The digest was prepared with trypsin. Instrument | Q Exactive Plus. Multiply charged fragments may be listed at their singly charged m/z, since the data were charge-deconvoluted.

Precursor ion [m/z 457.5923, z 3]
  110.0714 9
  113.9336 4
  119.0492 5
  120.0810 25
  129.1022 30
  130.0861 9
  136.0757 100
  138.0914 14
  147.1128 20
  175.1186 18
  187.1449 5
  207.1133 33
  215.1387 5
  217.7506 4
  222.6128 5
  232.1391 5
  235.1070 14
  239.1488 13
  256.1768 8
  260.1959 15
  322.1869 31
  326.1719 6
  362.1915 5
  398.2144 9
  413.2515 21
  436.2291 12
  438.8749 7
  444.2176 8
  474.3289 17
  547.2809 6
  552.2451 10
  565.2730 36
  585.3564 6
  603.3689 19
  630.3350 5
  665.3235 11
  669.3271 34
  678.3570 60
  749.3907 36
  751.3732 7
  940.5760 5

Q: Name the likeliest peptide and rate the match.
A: VRPDSNVETLLK
Probability correct: 0.99

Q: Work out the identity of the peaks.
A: 120.0810 -> b2-NH3^2 | 129.1022 -> y1-H2O | 130.0861 -> y1-NH3 | 147.1128 -> y1 | 187.1449 -> y3^2 | 239.1488 -> b2-NH3 | 256.1768 -> b2 | 260.1959 -> y2 | 474.3289 -> y4 | 547.2809 -> b10-H2O^2 | 585.3564 -> y5-H2O | 603.3689 -> y5 | 669.3271 -> b6 | 751.3732 -> b7-NH3

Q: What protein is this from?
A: Outer membrane protein beta-barrel domain-containing protein (BKM63_10535, A0A1J7BU00), residues 142 to 153 (other genes whose proteins hold it: 1).

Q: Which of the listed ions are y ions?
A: y1, y2, y3, y4 and y5.

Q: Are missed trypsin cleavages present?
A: None were missed.

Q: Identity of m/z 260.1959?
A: Peak at m/z 260.1959, assigned y2: the last 2 residues (LK), charge 1+.